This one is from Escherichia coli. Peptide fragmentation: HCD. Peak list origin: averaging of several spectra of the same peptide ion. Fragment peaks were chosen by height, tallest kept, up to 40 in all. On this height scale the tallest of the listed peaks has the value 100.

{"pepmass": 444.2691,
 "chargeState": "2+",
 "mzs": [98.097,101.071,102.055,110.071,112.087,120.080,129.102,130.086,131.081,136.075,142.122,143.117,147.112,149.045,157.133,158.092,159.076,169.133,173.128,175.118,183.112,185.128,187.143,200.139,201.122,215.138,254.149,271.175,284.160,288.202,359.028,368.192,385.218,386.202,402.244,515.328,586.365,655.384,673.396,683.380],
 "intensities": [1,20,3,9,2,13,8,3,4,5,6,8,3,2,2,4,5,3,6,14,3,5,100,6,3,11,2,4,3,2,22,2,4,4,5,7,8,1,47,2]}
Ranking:
#1 TLSALNIR [99%]
PTMs: none | Molecular formula: C38H70N12O12 | Theoretical neutral mass: 886.5236 Da | Share of listed intensity explained: 67% | Cleavages seen: 6 of 7 | Protein: TraK lipoprotein (traK, P41066) | Protein's organism: Escherichia coli | Residues whose order the peaks leave open: T1-L2
Peak annotations: 112.087 imm(R-NH3); 131.081 int(SA-CO); 157.133 int(AL-CO); 158.092 y(1)-NH3; 159.076 int(SA); 173.128 int(LS-CO); 175.118 y(1); 183.112 int(LS-H2O); 185.128 int(AL); 187.143 a(2); 201.122 int(LS); 215.138 b(2); 271.175 y(2)-NH3; 284.160 b(3)-H2O; 288.202 y(2); 385.218 y(3)-NH3; 386.202 int(SALN); 402.244 y(3); 515.328 y(4); 586.365 y(5); 655.384 y(6)-H2O; 673.396 y(6)